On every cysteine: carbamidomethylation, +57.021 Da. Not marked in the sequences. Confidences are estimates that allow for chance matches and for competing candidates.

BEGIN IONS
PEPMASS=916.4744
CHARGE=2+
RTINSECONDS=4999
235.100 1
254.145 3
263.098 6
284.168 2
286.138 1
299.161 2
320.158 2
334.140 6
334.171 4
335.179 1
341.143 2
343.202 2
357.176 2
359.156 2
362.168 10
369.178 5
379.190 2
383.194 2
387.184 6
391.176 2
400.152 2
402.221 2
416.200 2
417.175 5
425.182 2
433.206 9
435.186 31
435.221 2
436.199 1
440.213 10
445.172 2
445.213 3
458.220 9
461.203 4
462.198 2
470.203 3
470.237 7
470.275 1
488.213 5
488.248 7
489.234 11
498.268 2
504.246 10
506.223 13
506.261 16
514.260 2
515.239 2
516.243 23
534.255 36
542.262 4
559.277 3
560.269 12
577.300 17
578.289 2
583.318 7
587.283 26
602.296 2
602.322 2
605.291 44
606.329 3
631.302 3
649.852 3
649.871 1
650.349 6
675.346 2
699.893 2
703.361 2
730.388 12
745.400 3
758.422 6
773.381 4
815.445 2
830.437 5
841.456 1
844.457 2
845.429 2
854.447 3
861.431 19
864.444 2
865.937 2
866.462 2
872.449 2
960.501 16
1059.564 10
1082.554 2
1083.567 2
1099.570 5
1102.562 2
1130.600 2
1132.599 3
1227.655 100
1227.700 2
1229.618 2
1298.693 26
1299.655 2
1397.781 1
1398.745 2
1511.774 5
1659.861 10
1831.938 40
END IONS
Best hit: TAFDVAPAVVMFLGEHK (confident)
Share of listed intensity explained: 70%; Bond coverage: 14 of 16; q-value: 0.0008; Protein: Outer membrane protein beta-barrel domain-containing protein (Fjoh_1311, A5FKD0); Organism: Flavobacterium johnsoniae
Identified fragments: y2 (284.168); DVA internal (286.138); b3 (320.158); AFD internal (334.140); FDV internal (362.168); DVAP internal (383.194); b4-H2O (417.175); AFDV internal (433.206); b4 (435.186); y4 (470.237); a5 (506.261); b5-H2O (516.243); b5 (534.255); a6 (577.300); y5 (583.318); b6-H2O (587.283); b6 (605.291); y12++ (649.852); y6 (730.388); b8 (773.381); y15++ (830.437); a9 (844.457); b9-H2O (854.447); y7 (861.431); y16++ (865.937); b9 (872.449); y8 (960.501); y9 (1059.564); b11 (1102.562); y10 (1130.600); y11 (1227.655); y12 (1298.693); y13 (1397.781); y15 (1659.861); prec (1831.938)

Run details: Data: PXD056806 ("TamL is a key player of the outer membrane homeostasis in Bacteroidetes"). Biological source: Flavobacterium johnsoniae. Experimental condition: medium: CYE medium. The digest was prepared with trypsin. Data acquired on timsTOF Pro.